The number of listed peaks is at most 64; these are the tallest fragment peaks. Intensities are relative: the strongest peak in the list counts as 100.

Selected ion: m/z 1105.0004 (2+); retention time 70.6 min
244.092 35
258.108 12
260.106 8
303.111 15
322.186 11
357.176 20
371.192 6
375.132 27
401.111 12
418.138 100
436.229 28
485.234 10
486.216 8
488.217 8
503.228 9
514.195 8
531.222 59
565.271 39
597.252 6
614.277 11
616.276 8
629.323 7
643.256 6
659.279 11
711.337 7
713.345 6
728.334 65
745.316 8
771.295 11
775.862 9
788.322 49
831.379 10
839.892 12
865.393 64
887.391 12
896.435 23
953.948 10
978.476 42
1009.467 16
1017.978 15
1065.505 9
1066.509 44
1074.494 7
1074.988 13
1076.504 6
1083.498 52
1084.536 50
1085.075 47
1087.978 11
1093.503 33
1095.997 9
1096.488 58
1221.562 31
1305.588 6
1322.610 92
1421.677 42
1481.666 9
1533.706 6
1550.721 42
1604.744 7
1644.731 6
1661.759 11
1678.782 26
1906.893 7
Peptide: [Carbamyl]-MQDLQEVTQDLHYENFR
How sure: 99%
Chemical formula: C94H141N27O33S
Mass error: -2.0 ppm
Matched intensity: 76%
Source protein: Septin-2 (SEPTIN2, Q15019)
Precursor neutral mass: 2207.986 Da
Stretches of unproven order: F16-R17
Assignments:
* 322.186 = y2
* 436.229 = y3
* 565.271 = y4
* 728.334 = y5
* 865.393 = y6
* 978.476 = y7
* 1093.503 = y8
* 1221.562 = y9
* 1322.610 = y10
* 1421.677 = y11
* 711.337 = y11^2
* 1550.721 = y12
* 775.862 = y12^2
* 1678.782 = y13
* 839.892 = y13^2
* 896.435 = y14^2
* 1906.893 = y15
* 953.948 = y15^2
* 1017.978 = y16^2
* 303.111 = b2
* 418.138 = b3
* 531.222 = b4
* 659.279 = b5
* 788.322 = b6
* 887.391 = b7
* 1481.666 = b12
* 1644.731 = b13
* 1305.588 = y10-NH3
* 1533.706 = y12-NH3
* 1661.759 = y13-NH3
* 831.379 = y13-NH3^2
* 1009.467 = y16-NH3^2
* 401.111 = b3-NH3
* 514.195 = b4-NH3
* 771.295 = b6-NH3
* 503.228 = a4
* 1095.997 = precursor-H2O^2
* 1096.488 = precursor-NH3^2
* 244.092 = internal QD
* 258.108 = internal QE
* 357.176 = internal QDL
* 371.192 = internal LQE
* 485.234 = internal QDLQ
* 486.216 = internal DLQE

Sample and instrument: The sample is from Homo sapiens. Experimental condition: strain: BT-474; material: cultured breast cancer cells; extract: full proteome, hydrophilic strong anion exchange fractionation; fraction: 23. Note that fragmentation was by HCD.